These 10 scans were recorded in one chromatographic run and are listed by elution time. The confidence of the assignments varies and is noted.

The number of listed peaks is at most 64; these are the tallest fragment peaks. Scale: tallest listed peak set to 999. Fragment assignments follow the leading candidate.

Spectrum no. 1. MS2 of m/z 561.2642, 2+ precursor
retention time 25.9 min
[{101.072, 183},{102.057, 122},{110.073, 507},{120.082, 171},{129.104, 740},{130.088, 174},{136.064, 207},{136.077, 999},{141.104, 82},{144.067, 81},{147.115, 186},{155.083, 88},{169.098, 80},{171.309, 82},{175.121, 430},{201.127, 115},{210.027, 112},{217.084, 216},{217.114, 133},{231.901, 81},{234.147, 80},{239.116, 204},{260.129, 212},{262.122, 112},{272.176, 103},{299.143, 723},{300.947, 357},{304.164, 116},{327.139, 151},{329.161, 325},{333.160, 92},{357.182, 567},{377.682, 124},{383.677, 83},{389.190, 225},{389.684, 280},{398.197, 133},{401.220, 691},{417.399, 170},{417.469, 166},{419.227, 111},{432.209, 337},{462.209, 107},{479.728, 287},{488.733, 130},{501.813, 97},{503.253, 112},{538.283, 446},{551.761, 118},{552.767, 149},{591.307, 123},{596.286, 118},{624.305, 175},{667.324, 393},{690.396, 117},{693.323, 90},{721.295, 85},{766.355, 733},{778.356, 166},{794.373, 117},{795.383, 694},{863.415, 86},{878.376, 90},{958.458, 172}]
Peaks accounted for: {"175.12": "y_1", "304.16": "y_2", "401.22": "y_3", "538.28": "y_4", "667.32": "y_5", "795.38": "y_6", "398.20": "y_6²⁺", "958.46": "y_7", "479.73": "y_7²⁺", "327.14": "b_2", "721.30": "b_5", "778.36": "y_6-NH3", "389.19": "y_6-H2O²⁺", "389.68": "y_6-NH3²⁺", "299.14": "a_2", "101.07": "Q immonium", "102.06": "E immonium", "110.07": "H immonium", "136.08": "Y immonium"}
Best match: YYQEHPER [confident, 99%]
Modified residues: none; Molecular formula: C50H68N14O16; Calculated mass: 1120.4938 Da; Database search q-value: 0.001

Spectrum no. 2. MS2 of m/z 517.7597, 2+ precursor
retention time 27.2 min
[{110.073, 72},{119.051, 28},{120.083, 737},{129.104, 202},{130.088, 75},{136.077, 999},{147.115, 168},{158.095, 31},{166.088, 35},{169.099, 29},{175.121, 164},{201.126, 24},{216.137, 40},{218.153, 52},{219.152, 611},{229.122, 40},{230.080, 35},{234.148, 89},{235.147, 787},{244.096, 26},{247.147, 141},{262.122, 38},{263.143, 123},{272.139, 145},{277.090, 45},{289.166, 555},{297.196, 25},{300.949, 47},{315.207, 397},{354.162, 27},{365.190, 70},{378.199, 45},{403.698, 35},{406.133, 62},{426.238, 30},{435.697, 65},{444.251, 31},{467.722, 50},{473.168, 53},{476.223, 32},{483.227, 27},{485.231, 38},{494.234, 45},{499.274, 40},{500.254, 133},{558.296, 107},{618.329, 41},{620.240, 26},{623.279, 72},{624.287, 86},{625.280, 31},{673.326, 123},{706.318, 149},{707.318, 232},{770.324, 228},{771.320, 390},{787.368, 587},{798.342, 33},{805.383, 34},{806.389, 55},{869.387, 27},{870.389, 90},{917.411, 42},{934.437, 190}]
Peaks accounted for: {"147.12": "y_1", "218.15": "y_2", "315.21": "y_3", "444.25": "y_4", "558.30": "y_5", "673.33": "y_6", "787.37": "y_7", "934.44": "y_8", "467.72": "y_8²⁺", "247.15": "b_2", "476.22": "b_4", "129.10": "y_1-H2O", "130.09": "y_1-NH3", "201.13": "y_2-NH3", "297.20": "y_3-H2O", "426.24": "y_4-H2O", "917.41": "y_8-NH3", "869.39": "b_8-H2O", "219.15": "a_2", "169.10": "int(PA)", "230.08": "int(ND)", "244.10": "int(NE)", "262.12": "int(FN)", "473.17": "int(NDNE)", "120.08": "F immonium", "870.39": "b_8-H2O M+1"}
Best match: VFNDNEPAK picked at isotope +1 [confident, 99%]
Modified residues: none; Molecular formula: C45H68N12O16; Calculated mass: 1032.4876 Da; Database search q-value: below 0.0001; Protein's organism: Leuconostoc gelidum

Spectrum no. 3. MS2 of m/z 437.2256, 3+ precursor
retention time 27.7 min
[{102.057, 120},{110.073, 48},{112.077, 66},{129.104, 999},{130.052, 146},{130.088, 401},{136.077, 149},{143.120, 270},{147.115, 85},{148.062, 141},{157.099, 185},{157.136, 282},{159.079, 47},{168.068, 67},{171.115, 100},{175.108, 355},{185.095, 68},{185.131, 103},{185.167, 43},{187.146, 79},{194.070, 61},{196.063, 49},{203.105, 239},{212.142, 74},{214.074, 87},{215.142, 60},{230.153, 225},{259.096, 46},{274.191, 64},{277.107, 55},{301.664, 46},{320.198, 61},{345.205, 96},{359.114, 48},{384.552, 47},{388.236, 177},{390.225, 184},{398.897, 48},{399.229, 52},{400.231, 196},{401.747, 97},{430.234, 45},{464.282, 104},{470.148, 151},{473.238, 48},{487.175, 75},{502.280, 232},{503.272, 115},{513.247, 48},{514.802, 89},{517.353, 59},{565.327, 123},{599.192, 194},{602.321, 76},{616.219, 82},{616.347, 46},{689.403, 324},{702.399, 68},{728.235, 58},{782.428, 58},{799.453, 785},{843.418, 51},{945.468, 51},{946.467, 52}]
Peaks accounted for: {"147.12": "y_1", "602.32": "y_6", "301.66": "y_6²⁺", "430.23": "b_4", "130.09": "y_1-NH3", "136.08": "Y immonium"}
Best match: KSDVYNPDGSVK picked at isotope +1 [unlikely, 30%]

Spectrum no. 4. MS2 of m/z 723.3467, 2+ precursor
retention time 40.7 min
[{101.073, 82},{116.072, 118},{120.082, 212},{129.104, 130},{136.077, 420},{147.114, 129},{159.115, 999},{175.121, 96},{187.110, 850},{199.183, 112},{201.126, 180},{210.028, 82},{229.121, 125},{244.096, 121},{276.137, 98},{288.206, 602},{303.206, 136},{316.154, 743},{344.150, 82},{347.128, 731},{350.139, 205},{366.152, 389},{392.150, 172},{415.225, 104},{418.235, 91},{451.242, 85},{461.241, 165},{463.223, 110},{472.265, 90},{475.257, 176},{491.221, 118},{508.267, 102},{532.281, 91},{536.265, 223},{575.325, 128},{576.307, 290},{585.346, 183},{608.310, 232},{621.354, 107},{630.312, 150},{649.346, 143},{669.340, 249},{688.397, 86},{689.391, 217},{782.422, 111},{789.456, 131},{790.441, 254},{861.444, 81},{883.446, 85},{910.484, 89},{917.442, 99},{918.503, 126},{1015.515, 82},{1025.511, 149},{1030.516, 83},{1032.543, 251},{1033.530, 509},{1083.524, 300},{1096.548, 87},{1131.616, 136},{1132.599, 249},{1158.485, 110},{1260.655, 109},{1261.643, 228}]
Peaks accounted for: {"175.12": "y_1", "288.21": "y_2", "532.28": "y_4", "669.34": "y_5", "782.42": "y_6", "910.48": "y_7", "1025.51": "y_8", "1096.55": "y_9", "630.31": "y_10²⁺", "350.14": "b_3", "1158.49": "b_10", "101.07": "Q immonium", "136.08": "Y immonium"}
Best match: ADYAN(+0.98)QLHEDLR [confident, 98%]
Modified residues: deamidation on N5; Molecular formula: C61H92N18O23; Calculated mass: 1444.6583 Da; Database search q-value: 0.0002; Protein's organism: Leuconostoc gelidum

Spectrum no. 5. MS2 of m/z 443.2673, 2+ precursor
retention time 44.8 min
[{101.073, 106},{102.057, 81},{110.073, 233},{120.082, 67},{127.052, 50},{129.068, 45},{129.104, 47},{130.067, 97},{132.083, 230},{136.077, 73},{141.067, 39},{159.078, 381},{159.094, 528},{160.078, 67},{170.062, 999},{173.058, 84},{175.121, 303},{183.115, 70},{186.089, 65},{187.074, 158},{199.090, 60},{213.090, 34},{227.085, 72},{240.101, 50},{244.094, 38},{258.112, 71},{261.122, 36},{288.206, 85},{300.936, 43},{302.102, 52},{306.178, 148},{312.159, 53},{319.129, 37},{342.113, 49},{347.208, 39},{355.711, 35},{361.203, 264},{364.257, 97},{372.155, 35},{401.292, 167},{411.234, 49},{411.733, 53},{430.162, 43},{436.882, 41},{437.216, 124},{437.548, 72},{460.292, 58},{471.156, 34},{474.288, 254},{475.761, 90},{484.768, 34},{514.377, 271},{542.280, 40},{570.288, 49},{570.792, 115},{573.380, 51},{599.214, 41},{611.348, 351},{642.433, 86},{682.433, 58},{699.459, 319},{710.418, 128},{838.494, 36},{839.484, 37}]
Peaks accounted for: {"175.12": "y_1", "288.21": "y_2", "401.29": "y_3", "514.38": "y_4", "642.43": "y_5", "699.46": "y_6", "187.07": "b_2", "244.09": "b_3", "372.16": "b_4", "682.43": "y_6-NH3", "159.08": "a_2", "101.07": "Q immonium"}
Best match: N(+0.98)AGQIILR [confident, 98%]
Modified residues: deamidation on N1; Molecular formula: C38H68N12O12; Calculated mass: 884.5080 Da; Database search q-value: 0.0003

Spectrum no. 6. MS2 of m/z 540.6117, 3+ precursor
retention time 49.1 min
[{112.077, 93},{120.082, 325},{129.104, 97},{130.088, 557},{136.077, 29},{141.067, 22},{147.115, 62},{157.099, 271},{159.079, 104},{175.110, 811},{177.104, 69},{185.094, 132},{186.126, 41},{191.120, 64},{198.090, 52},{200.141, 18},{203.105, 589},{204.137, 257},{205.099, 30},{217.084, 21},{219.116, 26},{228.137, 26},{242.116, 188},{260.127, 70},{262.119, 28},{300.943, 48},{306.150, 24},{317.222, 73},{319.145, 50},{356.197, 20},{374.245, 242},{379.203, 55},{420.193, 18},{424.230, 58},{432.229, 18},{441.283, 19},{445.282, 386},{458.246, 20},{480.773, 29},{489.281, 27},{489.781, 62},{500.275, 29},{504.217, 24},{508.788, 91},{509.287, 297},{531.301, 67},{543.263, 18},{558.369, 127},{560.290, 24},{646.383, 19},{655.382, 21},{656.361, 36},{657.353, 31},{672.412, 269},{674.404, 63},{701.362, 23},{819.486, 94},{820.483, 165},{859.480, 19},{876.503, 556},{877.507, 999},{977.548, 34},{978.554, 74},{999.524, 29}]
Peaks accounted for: no assignments
Best match: no peptide assigned

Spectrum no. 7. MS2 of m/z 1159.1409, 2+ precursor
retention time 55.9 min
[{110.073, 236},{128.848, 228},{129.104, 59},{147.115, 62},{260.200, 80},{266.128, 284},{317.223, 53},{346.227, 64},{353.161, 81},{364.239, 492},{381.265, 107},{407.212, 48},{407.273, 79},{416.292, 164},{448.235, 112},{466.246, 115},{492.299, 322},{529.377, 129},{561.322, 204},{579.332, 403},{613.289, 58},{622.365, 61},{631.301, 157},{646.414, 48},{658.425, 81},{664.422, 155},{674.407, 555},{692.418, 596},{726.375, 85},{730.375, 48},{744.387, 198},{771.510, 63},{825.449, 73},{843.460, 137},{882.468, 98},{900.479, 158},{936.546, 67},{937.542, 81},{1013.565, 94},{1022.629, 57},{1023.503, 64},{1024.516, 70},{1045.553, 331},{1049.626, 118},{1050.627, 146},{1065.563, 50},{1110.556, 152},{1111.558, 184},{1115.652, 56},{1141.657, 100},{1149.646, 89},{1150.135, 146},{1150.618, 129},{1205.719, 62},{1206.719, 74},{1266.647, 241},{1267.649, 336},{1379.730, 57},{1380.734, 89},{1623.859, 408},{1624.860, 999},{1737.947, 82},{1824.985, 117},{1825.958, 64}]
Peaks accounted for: {"147.12": "y_1", "260.20": "y_2", "407.27": "y_3", "622.37": "y_5", "1110.56": "y_11", "1266.65": "y_13", "1379.73": "y_14", "1623.86": "y_16", "364.24": "b_3", "492.30": "b_4", "579.33": "b_5", "692.42": "b_6", "936.55": "b_8", "1049.63": "b_9", "1205.72": "b_11", "129.10": "y_1-H2O", "346.23": "b_3-H2O", "561.32": "b_5-H2O", "674.41": "b_6-H2O", "882.47": "b_18-NH3²⁺", "664.42": "a_6", "266.13": "int(HQ)", "353.16": "int(HQS)", "466.25": "int(IHQS)", "110.07": "H immonium", "937.54": "b_8 M+1", "1050.63": "b_9 M+1", "1111.56": "y_11 M+1", "1206.72": "b_11 M+1", "1267.65": "y_13 M+1", "1380.73": "y_14 M+1", "1624.86": "y_16 M+1"}
Best match: LIHQSLPFIGVSGGTDASQFIK picked at isotope +2 [confident, 99%]
Modified residues: none; Molecular formula: C106H167N27O31; Calculated mass: 2314.2321 Da; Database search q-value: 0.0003

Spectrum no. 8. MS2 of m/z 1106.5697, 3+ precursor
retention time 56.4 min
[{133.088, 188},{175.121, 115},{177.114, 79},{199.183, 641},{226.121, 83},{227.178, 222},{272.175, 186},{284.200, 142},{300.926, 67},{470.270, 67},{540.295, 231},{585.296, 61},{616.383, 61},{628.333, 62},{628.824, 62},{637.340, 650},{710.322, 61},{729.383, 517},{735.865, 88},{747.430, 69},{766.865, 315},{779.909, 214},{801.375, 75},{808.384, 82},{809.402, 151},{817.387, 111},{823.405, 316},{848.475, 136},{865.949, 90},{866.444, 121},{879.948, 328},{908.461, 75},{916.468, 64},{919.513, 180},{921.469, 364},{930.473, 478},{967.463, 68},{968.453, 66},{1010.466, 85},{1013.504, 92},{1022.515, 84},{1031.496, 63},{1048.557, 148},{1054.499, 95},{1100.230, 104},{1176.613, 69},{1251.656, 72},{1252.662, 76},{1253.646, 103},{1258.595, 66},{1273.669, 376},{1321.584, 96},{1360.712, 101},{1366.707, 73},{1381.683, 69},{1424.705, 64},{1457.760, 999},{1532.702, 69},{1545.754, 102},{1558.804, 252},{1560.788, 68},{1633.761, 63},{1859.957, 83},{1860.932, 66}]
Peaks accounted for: {"175.12": "y_1", "616.38": "y_5", "747.43": "y_6", "848.48": "y_7", "919.51": "y_8", "1048.56": "y_9", "1176.61": "y_10", "1273.67": "y_11", "637.34": "y_11²⁺", "1360.71": "y_12", "1457.76": "y_13", "729.38": "y_13²⁺", "1558.80": "y_14", "779.91": "y_14²⁺", "1366.71": "y_24²⁺", "1545.75": "y_28²⁺", "227.18": "b_2", "284.20": "b_3", "470.27": "b_5", "585.30": "b_6", "1010.47": "b_9", "766.87": "b_14²⁺", "823.41": "b_15²⁺", "879.95": "b_16²⁺", "1859.96": "b_17", "930.47": "b_17²⁺", "1022.52": "b_19²⁺", "628.33": "y_11-H2O²⁺", "628.82": "y_11-NH3²⁺", "1258.60": "b_11-NH3", "921.47": "b_17-H2O²⁺", "1013.50": "b_19-H2O²⁺", "199.18": "a_2", "1100.23": "precursor-H2O³⁺", "226.12": "int(PQ)"}
Best match: LIGADDFYDKHAGELLTPSPQEATMTNLIR picked at isotope +1 [confident, 99%]
Modified residues: none; Molecular formula: C146H230N38O48S; Calculated mass: 3315.6445 Da; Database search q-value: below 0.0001; Protein's organism: Leuconostoc gelidum

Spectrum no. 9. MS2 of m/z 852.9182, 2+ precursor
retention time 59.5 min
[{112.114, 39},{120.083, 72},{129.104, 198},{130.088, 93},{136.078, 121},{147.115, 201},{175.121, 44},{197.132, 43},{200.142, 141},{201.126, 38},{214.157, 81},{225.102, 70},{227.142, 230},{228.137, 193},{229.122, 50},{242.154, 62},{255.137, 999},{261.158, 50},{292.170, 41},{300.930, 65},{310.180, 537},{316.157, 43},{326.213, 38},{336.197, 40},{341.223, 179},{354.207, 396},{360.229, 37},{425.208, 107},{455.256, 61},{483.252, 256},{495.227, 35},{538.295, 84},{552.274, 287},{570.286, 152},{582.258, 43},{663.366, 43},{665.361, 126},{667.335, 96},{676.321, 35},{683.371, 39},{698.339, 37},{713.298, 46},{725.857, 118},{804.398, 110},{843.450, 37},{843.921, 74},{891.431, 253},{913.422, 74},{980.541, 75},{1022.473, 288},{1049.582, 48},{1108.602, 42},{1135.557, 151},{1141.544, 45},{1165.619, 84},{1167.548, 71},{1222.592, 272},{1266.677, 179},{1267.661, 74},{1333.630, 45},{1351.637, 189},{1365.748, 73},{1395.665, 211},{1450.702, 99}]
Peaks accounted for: {"147.12": "y_1", "310.18": "y_2", "425.21": "y_3", "538.30": "y_4", "667.34": "y_5", "804.40": "y_6", "891.43": "y_7", "1022.47": "y_8", "1135.56": "y_9", "1222.59": "y_10", "1351.64": "y_11", "676.32": "y_11²⁺", "1450.70": "y_12", "725.86": "y_12²⁺", "255.14": "b_2", "354.21": "b_3", "483.25": "b_4", "570.29": "b_5", "683.37": "b_6", "1167.55": "b_10", "1395.67": "b_12", "698.34": "b_12²⁺", "129.10": "y_1-H2O", "130.09": "y_1-NH3", "292.17": "y_2-H2O", "1333.63": "y_11-H2O", "336.20": "b_3-H2O", "552.27": "b_5-H2O", "665.36": "b_6-H2O", "112.11": "a_1", "227.14": "a_2", "326.21": "a_3", "455.26": "a_4", "843.92": "precursor-H2O²⁺", "201.13": "int(SL)", "225.10": "int(SH)", "229.12": "int(VE)", "495.23": "int(HELD)", "136.08": "Y immonium"}
Best match: (+26.02)-LDVESLMSHELDYK [probable, 85%]
Modified residues: an acetaldehyde adduct on the N-terminus; Calculated mass: 1703.8076 Da; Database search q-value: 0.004; Protein's organism: Leuconostoc gelidum

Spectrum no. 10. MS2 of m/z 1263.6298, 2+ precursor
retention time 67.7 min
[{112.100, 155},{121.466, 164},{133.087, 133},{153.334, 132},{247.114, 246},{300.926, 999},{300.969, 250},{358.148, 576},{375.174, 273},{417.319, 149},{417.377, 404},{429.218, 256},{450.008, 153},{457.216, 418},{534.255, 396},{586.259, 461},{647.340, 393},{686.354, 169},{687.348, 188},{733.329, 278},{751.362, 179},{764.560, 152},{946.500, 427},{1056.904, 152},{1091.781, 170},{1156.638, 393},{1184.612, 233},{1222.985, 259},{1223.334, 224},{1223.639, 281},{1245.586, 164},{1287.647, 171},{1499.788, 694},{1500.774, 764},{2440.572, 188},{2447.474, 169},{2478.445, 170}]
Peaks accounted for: {"534.26": "y_5", "647.34": "y_6", "946.50": "y_8", "1156.64": "y_10", "1499.79": "y_13", "375.17": "b_3", "358.15": "b_3-NH3", "457.22": "b_4-NH3", "586.26": "b_5-NH3", "686.35": "b_6-CH4SO", "733.33": "b_6-NH3"}
Best match: QVM(+15.99)VEFFEPDMPIWLINDTGK picked at isotope +1 [probable, 90%]
Modified residues: oxidation on M3; Molecular formula: C116H173N25O34S2; Calculated mass: 2524.2018 Da; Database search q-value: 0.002; Protein's organism: Leuconostoc gelidum

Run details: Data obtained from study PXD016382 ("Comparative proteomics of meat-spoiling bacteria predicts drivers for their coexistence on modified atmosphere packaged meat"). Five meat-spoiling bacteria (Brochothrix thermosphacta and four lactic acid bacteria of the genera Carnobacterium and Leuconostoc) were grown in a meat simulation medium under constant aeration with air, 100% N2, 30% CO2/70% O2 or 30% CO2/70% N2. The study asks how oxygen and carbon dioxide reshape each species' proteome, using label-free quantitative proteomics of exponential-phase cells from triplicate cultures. The sample: material: bacterial cells; medium: meat simulation medium; time: exponential growth phase. Protease used: trypsin. The spectra come from Q Exactive HF-X, and fragmentation was by HCD.